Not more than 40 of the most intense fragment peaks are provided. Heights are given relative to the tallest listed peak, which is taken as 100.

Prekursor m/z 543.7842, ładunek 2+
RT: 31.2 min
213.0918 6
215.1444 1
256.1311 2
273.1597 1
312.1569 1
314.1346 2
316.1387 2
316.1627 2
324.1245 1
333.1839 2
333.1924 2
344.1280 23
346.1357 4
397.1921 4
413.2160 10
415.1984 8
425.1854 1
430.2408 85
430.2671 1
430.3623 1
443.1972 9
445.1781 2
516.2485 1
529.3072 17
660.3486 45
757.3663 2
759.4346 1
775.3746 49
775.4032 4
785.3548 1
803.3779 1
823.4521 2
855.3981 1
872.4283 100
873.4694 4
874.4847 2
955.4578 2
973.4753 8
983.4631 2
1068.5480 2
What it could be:
1) ITPDMVPSAR, probability 0.99
Monoisotopic mass: 1085.5539 Da
Mass error: -0.1 ppm
Backbone bonds with an ion: 7 of 9
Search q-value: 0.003
Measured neutral mass: 1085.554 Da
Residues whose order the peaks leave open: S8-R10
Interpreted peaks:
213.0918 6 [none]
215.1444 1 [none]
256.1311 2 [int(PSA)]
273.1597 1 [none]
312.1569 1 [none]
314.1346 2 [int(TPD)]
316.1387 2 [none]
316.1627 2 [y3-NH3]
324.1245 1 [none]
333.1839 2 [y3]
333.1924 2 [none]
344.1280 23 [int(PDM)]
346.1357 4 [none]
397.1921 4 [none]
413.2160 10 [y4-NH3]
415.1984 8 [int(MVPS)]
425.1854 1 [none]
430.2408 85 [y4]
430.2671 1 [none]
430.3623 1 [none]
443.1972 9 [int(PDMV)]
445.1781 2 [none]
516.2485 1 [none]
529.3072 17 [y5]
660.3486 45 [y6]
757.3663 2 [y7-H2O]
759.4346 1 [none]
775.3746 49 [y7]
775.4032 4 [none]
785.3548 1 [none]
803.3779 1 [none]
823.4521 2 [none]
855.3981 1 [y8-NH3]
872.4283 100 [y8]
873.4694 4 [none]
874.4847 2 [none]
955.4578 2 [y9-H2O]
973.4753 8 [y9]
983.4631 2 [none]
1068.5480 2 [none]

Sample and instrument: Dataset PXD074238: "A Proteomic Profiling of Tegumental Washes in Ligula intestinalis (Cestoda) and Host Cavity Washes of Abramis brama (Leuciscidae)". Conditions of this sample: extract: PBS wash with protease inhibitors. Protease: trypsin. Measured on timsTOF Pro.